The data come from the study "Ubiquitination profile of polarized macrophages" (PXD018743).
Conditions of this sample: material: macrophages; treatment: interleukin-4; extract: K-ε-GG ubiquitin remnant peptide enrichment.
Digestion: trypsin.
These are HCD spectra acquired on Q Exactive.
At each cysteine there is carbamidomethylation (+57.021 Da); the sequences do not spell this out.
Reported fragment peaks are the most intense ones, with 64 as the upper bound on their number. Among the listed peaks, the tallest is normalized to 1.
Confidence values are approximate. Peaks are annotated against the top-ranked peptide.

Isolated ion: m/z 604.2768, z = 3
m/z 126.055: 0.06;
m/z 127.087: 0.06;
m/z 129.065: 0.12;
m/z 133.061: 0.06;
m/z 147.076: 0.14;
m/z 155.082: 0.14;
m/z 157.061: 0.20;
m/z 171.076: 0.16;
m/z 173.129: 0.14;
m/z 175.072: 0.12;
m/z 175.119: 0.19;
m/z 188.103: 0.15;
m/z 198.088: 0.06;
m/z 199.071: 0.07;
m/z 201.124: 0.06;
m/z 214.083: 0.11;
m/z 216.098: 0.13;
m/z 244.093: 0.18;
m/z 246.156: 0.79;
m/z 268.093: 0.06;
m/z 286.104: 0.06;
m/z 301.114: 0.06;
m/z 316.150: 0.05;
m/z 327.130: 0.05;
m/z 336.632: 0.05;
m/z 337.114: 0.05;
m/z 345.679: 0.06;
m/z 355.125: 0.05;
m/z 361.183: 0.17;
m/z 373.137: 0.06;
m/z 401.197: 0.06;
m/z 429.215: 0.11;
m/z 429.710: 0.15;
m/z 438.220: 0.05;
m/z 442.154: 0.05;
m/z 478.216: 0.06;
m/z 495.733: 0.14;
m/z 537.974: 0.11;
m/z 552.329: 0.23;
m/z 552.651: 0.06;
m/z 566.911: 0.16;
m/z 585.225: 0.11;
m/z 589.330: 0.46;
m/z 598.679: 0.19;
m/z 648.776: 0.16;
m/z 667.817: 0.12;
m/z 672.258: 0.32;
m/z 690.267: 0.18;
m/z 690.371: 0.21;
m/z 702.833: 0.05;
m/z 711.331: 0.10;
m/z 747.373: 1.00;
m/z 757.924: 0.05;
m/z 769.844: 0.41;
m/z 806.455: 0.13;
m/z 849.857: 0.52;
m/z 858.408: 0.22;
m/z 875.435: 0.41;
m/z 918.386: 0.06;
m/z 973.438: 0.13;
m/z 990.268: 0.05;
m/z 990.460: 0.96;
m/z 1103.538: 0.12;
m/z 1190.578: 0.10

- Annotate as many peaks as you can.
  147.08 -> int(SS-CO), 157.06 -> int(SS-H2O), 173.13 -> int(SI-CO), 175.07 -> int(SS), 175.12 -> y1, 188.10 -> a2, 198.09 -> b2-H2O, 199.07 -> b2-NH3, 201.12 -> int(SI), 216.10 -> b2, 244.09 -> int(DQ), 246.16 -> y2, 286.10 -> b3-NH3, 301.11 -> int(DQG), 316.15 -> int(SID), 345.68 -> y5++, 361.18 -> y3, 373.14 -> b4-NH3, 429.22 -> y7-H2O++, 429.71 -> y7-NH3++, 438.22 -> y7++, 495.73 -> y8++, 667.82 -> y12++, 690.27 -> b8-H2O, 711.33 -> y13++, 747.37 -> y6, 858.41 -> y7-NH3, 875.44 -> y7, 918.39 -> b10-H2O, 973.44 -> y8-NH3, 990.46 -> y8, 1103.54 -> y9, 1190.58 -> y10

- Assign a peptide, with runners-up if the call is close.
  QSSSSGSSIDQGSK[+114.0429]DAR
Estimated confidence: almost certain

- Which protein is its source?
  Spartin (Spart, Q8R1X6), residues 369 to 385.